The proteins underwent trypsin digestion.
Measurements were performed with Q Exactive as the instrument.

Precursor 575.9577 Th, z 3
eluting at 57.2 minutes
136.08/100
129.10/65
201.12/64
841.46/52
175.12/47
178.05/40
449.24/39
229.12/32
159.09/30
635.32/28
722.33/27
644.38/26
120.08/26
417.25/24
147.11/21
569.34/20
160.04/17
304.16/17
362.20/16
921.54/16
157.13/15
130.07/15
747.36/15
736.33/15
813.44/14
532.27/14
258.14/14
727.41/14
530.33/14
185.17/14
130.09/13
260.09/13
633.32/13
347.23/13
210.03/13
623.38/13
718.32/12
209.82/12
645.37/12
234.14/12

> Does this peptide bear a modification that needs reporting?
No modification to report.

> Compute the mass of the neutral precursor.
1724.851 Da = 3 × (m/z − 1.00728).

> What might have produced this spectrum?
* ALRLDTGNYSWSSQK, probability 99%

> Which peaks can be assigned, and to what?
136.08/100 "Y immonium"
129.10/65 "y1-18"
201.12/64 "?"
841.46/52 "b8"
175.12/47 "?"
178.05/40 "?"
449.24/39 "y4"
229.12/32 "?"
159.09/30 "W immonium"
635.32/28 "y5"
722.33/27 "y6"
644.38/26 "?"
120.08/26 "?"
417.25/24 "?"
147.11/21 "y1"
569.34/20 "b5"
160.04/17 "?"
304.16/17 "?"
362.20/16 "y3"
921.54/16 "?"
157.13/15 "a2"
130.07/15 "?"
747.36/15 "?"
736.33/15 "?"
813.44/14 "?"
532.27/14 "?"
258.14/14 "y2-17"
727.41/14 "b7"
530.33/14 "?"
185.17/14 "?"
130.09/13 "y1-17"
260.09/13 "?"
633.32/13 "?"
347.23/13 "?"
210.03/13 "?"
623.38/13 "?"
718.32/12 "?"
209.82/12 "?"
645.37/12 "?"
234.14/12 "?"

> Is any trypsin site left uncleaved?
Missed sites: 1, after R3.

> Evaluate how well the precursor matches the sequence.
Taking 575.9567 as the calculated m/z, the error equals +1.8 ppm.